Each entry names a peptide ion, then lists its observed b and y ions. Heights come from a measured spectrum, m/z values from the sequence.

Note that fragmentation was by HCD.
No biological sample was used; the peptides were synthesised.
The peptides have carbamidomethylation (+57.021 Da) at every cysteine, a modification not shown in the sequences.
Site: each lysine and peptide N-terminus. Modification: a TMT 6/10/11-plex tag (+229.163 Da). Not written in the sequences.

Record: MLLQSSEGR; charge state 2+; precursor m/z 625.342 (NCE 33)
175.119, 480 "y1"
232.140, 1000 "y2"
361.211, 520 "b1"
448.215, 70 "y4"
474.295, 400 "b2"
535.247, 110 "y5"
587.379, 280 "b3"
663.306, 130 "y6"
715.437, 170 "b4"
776.390, 130 "y7"
802.469, 70 "b5"
889.474, 190 "y8"
1018.544, 30 "b7"

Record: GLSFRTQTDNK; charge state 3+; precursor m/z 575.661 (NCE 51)
287.192, 650 "b1"
376.276, 330 "y1"
395.742, 50 "b5++"
400.276, 690 "b2"
446.266, 10 "b6++"
487.308, 1000 "b3"
490.319, 440 "y2"
546.304, 30 "y7++"
560.819, 20 "b8++"
605.346, 150 "y3"
618.333, 80 "b9++"
634.376, 250 "b4"
675.354, 10 "b10++"
706.393, 120 "y4"
834.452, 50 "y5"
891.525, 40 "b6"
935.500, 50 "y6"

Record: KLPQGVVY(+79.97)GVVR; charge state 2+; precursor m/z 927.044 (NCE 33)
175.119, 600 "y1"
274.187, 140 "y2"
430.277, 100 "y4"
541.360, 80 "b6++"
587.428, 1000 "b1"
590.895, 120 "b7++"
673.307, 60 "y5"
700.512, 920 "b2"
712.409, 70 "b8++"
740.920, 120 "b9++"
772.375, 60 "y6"
790.454, 290 "b10++"
839.989, 230 "b11++"
925.624, 140 "b4"
928.465, 210 "y8"
1081.713, 110 "b6"
1153.577, 910 "y10"
1180.782, 80 "b7"
1266.661, 270 "y11"
1579.901, 90 "b10"
1678.970, 130 "b11"

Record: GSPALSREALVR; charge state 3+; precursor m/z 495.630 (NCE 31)
175.119, 770 "y1"
274.187, 50 "y2"
287.192, 20 "b1"
372.230, 30 "y6++"
374.224, 160 "b2"
387.271, 60 "y3"
415.746, 50 "y7++"
449.769, 150 "b7++"
458.309, 180 "y4"
472.288, 50 "y8++"
514.290, 160 "b8++"
542.314, 640 "b4"
549.809, 260 "b9++"
556.333, 80 "y10++"
587.351, 280 "y5"
606.351, 960 "b10++"
655.398, 260 "b5"
655.885, 1000 "b11++"
742.430, 50 "b6"
743.452, 20 "y6"
1211.695, 20 "b10"

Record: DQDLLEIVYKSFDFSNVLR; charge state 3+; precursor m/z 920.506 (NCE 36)
175.119, 619 "y1"
288.203, 95 "y2"
345.197, 381 "b1"
387.271, 48 "y3"
473.256, 143 "b2"
588.283, 1000 "b3"
701.367, 476 "b4"
721.404, 95 "y10++"
735.415, 952 "y6"
802.935, 190 "y11++"
814.451, 381 "b5"
838.487, 190 "b10++"
850.442, 143 "y7"
852.470, 95 "y12++"
909.012, 48 "y13++"
943.493, 762 "b6"
973.533, 48 "y14++"
997.510, 95 "y8"
1013.051, 286 "b13++"
1056.578, 381 "b7"
1084.542, 333 "y9"
1086.585, 238 "b14++"
1155.646, 238 "b8"
1187.123, 48 "b16++"
1293.199, 143 "b18++"
1318.709, 95 "b9"
1441.800, 95 "y10"
1604.863, 48 "y11"

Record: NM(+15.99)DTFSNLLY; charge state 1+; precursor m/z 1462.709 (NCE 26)
344.213, 60 "b1"
491.249, 50 "b2"
606.275, 270 "b3"
707.323, 120 "b4"
854.392, 250 "b5"
941.424, 190 "b6"
1055.467, 360 "b7"
1168.551, 770 "b8"
1281.635, 1000 "b9"

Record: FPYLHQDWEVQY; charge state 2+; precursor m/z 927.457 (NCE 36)
182.081, 30 "y1"
310.140, 20 "y2"
377.239, 300 "b1"
474.291, 40 "b2"
508.282, 200 "b6++"
565.795, 1000 "b7++"
637.355, 380 "b3"
658.835, 170 "b8++"
723.356, 250 "b9++"
750.439, 730 "b4"
772.890, 30 "b10++"
887.498, 210 "b5"
1015.556, 40 "b6"
1130.583, 90 "b7"
1316.662, 20 "b8"
1445.705, 30 "b9"

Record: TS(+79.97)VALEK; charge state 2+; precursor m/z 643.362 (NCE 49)
331.218, 560 "b1"
376.276, 1000 "y1"
498.216, 40 "b2"
505.318, 480 "y2"
618.402, 270 "y3"
668.322, 30 "b4"
689.440, 240 "y4"
788.508, 40 "y5"

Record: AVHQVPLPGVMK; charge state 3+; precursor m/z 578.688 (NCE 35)
269.171, 60 "b3++"
301.207, 40 "b1"
333.200, 1000 "b4++"
376.276, 240 "y1"
380.733, 410 "y5++"
382.734, 380 "b5++"
400.276, 150 "b2"
431.261, 50 "b6++"
437.275, 20 "y6++"
487.803, 40 "b7++"
507.316, 300 "y2"
536.329, 20 "b8++"
537.335, 410 "b3"
606.385, 100 "y3"
663.406, 270 "y4"
665.393, 330 "b4"
760.459, 880 "y5"
764.462, 260 "b5"
861.514, 20 "b6"
873.543, 60 "y6"
970.596, 220 "y7"
974.598, 70 "b7"